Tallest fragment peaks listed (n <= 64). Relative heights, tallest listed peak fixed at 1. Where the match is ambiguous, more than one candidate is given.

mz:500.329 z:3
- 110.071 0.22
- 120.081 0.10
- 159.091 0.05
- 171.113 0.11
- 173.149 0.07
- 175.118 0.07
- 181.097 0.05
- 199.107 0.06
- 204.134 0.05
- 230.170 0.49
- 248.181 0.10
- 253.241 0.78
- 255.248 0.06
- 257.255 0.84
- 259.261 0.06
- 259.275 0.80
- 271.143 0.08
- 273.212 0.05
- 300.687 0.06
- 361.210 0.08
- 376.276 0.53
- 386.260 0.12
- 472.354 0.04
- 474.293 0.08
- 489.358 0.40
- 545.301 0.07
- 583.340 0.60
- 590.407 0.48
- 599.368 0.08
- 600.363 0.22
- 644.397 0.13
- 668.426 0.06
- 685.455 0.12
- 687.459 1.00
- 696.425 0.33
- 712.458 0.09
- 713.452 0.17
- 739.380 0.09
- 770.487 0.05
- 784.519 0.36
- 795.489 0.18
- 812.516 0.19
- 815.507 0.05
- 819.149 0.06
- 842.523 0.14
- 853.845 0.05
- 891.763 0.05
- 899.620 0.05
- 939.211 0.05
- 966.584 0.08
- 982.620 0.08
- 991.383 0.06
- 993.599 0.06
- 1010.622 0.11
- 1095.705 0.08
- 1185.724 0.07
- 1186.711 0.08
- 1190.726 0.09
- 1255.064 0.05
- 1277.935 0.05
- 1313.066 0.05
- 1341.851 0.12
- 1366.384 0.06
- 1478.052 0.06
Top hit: [TMT6plex]-VRDIVPTLK[TMT6plex] - 0.99
Elemental formula: C63[13C]8H125N15[15N]2O17 | Explained intensity: 49% | Bonds covered: 6 of 8 | Organism: Mytilus galloprovincialis | Stretches of unproven order: V1-D3
Ion assignments:
| m/z | ion |
|---|---|
| 230.170 | intact tag |
| 300.687 | b3^2+ |
| 376.276 | y1 |
| 489.358 | y2 |
| 583.340 | b3-NH3 |
| 590.407 | y3 |
| 600.363 | b3 |
| 685.455 | a4 |
| 687.459 | y4 |
| 696.425 | b4-NH3 |
| 713.452 | b4 |
| 784.519 | a5 |
| 795.489 | b5-NH3 |
| 812.516 | b5 |
| 899.620 | y6 |
| 982.620 | a7 |
| 993.599 | b7-NH3 |
| 1010.622 | b7 |

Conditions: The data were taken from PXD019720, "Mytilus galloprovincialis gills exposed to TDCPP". Taxonomy: Mytilus galloprovincialis. Recorded for this sample: run type: fraction series; material: gills; mixed conditions: control, solvent control (acetone) and TDCPP 10 µg/L at 7 and 28 days; extract: high pH reversed-phase peptide fraction; fraction: fraction 7. Protease: trypsin. Source instrument: LTQ Orbitrap Elite.